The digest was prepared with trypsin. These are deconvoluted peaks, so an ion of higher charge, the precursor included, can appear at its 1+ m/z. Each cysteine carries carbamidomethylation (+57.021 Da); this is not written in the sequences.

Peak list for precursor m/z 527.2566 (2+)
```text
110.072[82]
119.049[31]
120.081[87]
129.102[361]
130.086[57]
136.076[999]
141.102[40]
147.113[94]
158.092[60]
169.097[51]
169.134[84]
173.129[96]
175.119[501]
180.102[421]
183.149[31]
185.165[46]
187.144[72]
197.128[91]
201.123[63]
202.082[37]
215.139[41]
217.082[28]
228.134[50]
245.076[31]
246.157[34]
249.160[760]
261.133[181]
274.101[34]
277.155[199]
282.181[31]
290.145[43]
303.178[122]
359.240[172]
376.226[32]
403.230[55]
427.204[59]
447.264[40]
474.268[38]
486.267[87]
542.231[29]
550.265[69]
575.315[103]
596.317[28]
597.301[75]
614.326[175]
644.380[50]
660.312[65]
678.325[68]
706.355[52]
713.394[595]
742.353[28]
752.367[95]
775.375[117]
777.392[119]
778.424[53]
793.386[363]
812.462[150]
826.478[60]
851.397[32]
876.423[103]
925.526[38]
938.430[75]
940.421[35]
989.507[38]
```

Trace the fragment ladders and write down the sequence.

Neutral mass 1052.499 Da (precursor m/z 527.2566, 2+).

y ions: C-terminus first, starting mass water plus a proton (19.018):
y1 175.119: +156.101 = R
y2 246.157: +71.038 = A
y3 359.240: +113.083 = L/I
y4 474.268: +115.028 = D
y5 575.315: +101.047 = T
y6 706.355: +131.040 = M
y7 793.386: +87.031 = S
y8 940.421: +147.035 = M(+15.99)
The last y ion falls 113.08 short of MH+, which corresponds to L/I

Peptide match IM(ox)SMTDLAR; calc. mass 1052.499 Da. Note that the steps do not separate L from I.

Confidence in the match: 0.99
Peak annotations:
  158.092 y_1-NH3
  175.119 y_1
  197.128 b_2-CH4SO
  246.157 y_2
  359.240 y_3
  474.268 y_4
  575.315 y_5
  706.355 y_6
  775.375 y_7-H2O
  793.386 y_7
  876.423 y_8-CH4SO
  940.421 y_8